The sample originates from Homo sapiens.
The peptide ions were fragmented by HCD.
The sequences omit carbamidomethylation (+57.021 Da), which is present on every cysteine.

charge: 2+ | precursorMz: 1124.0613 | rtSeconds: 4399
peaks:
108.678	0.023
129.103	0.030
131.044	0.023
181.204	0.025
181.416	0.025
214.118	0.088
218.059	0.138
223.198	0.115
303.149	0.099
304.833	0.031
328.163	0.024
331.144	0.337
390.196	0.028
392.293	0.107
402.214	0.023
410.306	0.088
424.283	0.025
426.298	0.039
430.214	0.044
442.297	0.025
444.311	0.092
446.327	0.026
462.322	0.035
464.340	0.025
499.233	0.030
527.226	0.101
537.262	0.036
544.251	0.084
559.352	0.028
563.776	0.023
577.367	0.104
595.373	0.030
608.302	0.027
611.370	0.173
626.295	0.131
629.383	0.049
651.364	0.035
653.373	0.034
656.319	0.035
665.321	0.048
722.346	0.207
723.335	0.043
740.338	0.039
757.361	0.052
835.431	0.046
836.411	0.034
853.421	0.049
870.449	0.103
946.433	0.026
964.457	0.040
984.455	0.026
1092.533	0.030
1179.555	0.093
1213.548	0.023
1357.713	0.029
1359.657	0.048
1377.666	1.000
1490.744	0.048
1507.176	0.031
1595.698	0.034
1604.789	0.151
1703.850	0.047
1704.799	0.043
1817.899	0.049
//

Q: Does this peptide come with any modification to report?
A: None to report.

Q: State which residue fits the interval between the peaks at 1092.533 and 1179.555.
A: The peaks are 87.022 apart, matching serine (S) with residue mass 87.032.

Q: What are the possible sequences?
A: {"CGIVNVNIPTSGAEIGGAFGGEK": "99%"}

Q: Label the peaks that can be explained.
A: 1377.666: y15, 331.144: b3, 722.346: y8, 1604.789: y17, 218.059: b2, 626.295: b6-17, 870.449: b8, 527.226: b5-17, 303.149: a3, 1179.555: y13, 214.118: int. VN, 544.251: b5, 757.361: b7, 853.421: b8-17, 1817.899: y19, 1490.744: y16, 1359.657: y15-18, 665.321: y7, 1703.850: y18, 835.431: y9, 430.214: b4, 964.457: y10, 740.338: b7-17, 537.262: y5, 129.103: y1-18, 1092.533: y12, 390.196: y4, 608.302: y6, 328.163: int. NVN, 402.214: a4